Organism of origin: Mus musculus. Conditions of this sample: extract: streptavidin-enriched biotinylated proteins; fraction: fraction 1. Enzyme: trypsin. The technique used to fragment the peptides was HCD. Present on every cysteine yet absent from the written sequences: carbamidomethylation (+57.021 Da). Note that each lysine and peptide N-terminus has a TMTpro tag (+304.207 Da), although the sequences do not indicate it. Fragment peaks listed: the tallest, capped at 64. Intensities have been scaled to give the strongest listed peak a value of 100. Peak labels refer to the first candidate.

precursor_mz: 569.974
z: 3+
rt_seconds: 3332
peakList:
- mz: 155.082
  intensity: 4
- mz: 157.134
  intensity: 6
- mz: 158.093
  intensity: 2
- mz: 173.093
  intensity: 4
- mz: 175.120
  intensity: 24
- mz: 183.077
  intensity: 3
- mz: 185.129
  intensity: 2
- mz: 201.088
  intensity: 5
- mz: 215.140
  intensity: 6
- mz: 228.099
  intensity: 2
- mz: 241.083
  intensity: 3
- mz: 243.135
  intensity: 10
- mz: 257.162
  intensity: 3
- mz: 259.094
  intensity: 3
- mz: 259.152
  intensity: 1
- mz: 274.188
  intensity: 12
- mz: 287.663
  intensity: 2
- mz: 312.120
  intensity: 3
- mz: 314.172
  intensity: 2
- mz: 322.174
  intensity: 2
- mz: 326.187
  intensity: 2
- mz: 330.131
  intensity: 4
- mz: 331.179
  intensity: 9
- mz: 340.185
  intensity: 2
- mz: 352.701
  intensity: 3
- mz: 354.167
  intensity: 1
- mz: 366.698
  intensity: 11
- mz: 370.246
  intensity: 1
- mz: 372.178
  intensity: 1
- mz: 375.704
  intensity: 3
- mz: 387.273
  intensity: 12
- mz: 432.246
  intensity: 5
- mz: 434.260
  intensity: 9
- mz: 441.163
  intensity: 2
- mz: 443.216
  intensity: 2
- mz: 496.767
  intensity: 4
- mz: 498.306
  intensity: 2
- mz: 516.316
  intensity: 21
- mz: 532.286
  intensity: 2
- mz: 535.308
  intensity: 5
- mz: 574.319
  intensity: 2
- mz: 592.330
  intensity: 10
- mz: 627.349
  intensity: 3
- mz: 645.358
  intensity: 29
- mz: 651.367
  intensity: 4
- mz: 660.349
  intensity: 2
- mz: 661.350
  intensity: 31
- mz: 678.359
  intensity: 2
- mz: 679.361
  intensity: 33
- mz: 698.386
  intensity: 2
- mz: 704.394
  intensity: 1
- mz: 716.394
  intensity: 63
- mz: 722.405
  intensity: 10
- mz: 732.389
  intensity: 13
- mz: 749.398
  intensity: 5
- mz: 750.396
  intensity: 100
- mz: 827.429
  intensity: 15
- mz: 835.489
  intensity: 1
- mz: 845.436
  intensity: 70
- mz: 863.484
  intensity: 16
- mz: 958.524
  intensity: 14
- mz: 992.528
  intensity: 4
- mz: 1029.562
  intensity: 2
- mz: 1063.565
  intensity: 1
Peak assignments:
y(1): 175.12
y(2): 274.19
y(3): 387.27
y(4): 516.32
y(5): 645.36
y(6): 716.39
y(7): 845.44
y(8): 958.52
y(9): 1029.56
b(1): 434.26
b(2): 535.31
b(3): 592.33
b(4): 679.36
b(5): 750.40
b(6): 863.48
b(7): 992.53
b(8): 1063.57
y(1)-NH3: 158.09
y(2)-NH3: 257.16
y(3)-NH3: 370.25
y(4)-H2O: 498.31
y(5)-H2O: 627.35
y(6)-H2O: 698.39
y(7)-H2O: 827.43
b(3)-H2O: 574.32
b(4)-H2O: 661.35
b(5)-H2O: 732.39
a(4): 651.37
a(5): 722.41
a(6): 835.49
int AI-CO: 157.13
int EA-CO: 173.09
int EA-H2O: 183.08
int AI: 185.13
int EA: 201.09
int IE-CO: 215.14
int EE-H2O: 241.08
int IE: 243.14
int EE: 259.09
int EAE-H2O: 312.12
int AIE: 314.17
int EAE: 330.13
int EEL-H2O: 354.17
int EEL: 372.18
int IEAE: 443.22
Possible identities:
#1 ETGSAIEAEELVR, 99%
Modified residues: only the fixed ones; Calculated monoisotopic mass: 1706.9011 Da; Matched intensity: 90%; Backbone bonds with an ion: 12 of 12; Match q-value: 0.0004; Species: Mus musculus